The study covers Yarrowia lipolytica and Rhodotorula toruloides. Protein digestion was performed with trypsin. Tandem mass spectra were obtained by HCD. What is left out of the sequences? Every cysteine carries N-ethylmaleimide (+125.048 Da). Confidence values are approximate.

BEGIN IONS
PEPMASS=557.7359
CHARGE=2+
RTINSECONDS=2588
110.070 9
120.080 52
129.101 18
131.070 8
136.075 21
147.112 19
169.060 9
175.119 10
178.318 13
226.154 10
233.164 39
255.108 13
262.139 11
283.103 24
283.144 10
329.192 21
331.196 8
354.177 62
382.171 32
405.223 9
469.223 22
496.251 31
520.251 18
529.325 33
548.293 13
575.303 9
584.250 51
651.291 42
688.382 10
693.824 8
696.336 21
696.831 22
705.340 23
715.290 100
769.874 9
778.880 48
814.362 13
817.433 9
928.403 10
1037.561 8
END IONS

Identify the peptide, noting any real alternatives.
EGGGVMDFM[Oxidation]R (prob. 0.99)

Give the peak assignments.
175.119: y1, 469.223: y3, 584.250: y4, 715.290: y5, 814.362: y6, 928.403: y8, 405.223: y3-CH4SO, 520.251: y4-CH4SO, 651.291: y5-CH4SO, 169.060: b2-H2O, 283.103: b4-H2O, 382.171: b5-H2O, 120.080: immonium F

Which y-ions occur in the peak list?
y1, y3, y4, y5, y6 and y8.